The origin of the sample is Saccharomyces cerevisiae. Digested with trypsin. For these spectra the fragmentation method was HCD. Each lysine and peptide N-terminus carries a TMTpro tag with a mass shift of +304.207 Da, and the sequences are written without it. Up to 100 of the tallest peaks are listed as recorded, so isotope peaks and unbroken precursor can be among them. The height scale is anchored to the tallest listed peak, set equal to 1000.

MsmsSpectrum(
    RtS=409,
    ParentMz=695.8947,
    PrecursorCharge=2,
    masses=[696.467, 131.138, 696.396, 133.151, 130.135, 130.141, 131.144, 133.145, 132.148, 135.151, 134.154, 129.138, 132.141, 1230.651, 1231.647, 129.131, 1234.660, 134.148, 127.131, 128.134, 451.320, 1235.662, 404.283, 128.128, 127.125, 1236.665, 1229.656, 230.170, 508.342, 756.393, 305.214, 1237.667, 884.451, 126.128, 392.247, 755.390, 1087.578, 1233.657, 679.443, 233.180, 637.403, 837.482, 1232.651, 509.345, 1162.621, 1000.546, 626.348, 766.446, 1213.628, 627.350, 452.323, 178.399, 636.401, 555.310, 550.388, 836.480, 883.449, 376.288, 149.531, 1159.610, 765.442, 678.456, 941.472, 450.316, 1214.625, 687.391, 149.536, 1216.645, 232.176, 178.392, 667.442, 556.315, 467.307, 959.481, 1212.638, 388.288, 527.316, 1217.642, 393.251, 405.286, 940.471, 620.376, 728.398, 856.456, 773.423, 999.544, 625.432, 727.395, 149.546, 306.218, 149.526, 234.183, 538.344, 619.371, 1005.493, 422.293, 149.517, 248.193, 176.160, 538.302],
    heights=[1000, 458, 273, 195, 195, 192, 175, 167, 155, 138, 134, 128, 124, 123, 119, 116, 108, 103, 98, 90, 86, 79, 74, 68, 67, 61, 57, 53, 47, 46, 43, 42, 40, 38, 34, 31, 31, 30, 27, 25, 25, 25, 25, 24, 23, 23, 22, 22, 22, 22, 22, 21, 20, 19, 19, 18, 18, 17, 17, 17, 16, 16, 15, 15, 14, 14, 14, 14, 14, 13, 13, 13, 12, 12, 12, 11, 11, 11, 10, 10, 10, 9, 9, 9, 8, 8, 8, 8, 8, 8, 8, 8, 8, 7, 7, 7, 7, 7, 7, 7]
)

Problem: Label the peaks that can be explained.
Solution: 451.32 y_1 +K, 508.34 y_2 +G, 636.40 y_3 +Q, 765.44 y_4 +E, 836.48 y_5 +A, 999.54 y_6 +Y, 392.25 b_1 +S, 555.31 b_2 +Y, 626.35 b_3 +A, 755.39 b_4 +E, 883.45 b_5 +Q, 940.47 b_6 +G, 619.37 y_3-NH3, 527.32 a_2, 727.40 a_4, 305.21 tag ion, 126.13 tag reporter, 127.13 tag reporter, 127.13 tag reporter, 128.13 tag reporter, 128.13 tag reporter, 129.13 tag reporter, 129.14 tag reporter, 130.14 tag reporter, 130.14 tag reporter, 131.14 tag reporter, 131.14 tag reporter, 132.14 tag reporter, 132.15 tag reporter, 133.15 tag reporter, 133.15 tag reporter, 134.15 tag reporter, 134.15 tag reporter, 135.15 tag reporter, 306.22 tag ion M+1, 393.25 b_1 M+1, 452.32 y_1 M+1, 509.35 y_2 M+1, 556.32 b_2 M+1

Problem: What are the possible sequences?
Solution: SYAEQGK
P(correct): 0.99

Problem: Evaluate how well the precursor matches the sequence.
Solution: m/z calculated: 695.8947. Resulting error: -0.1 ppm.

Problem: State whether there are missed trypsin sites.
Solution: Missed cleavages: none.

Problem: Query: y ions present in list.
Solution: y1, y2, y3, y4, y5 and y6.

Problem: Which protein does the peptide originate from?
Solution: 12 kDa heat shock protein (HSP12, P22943), residues 24 to 30.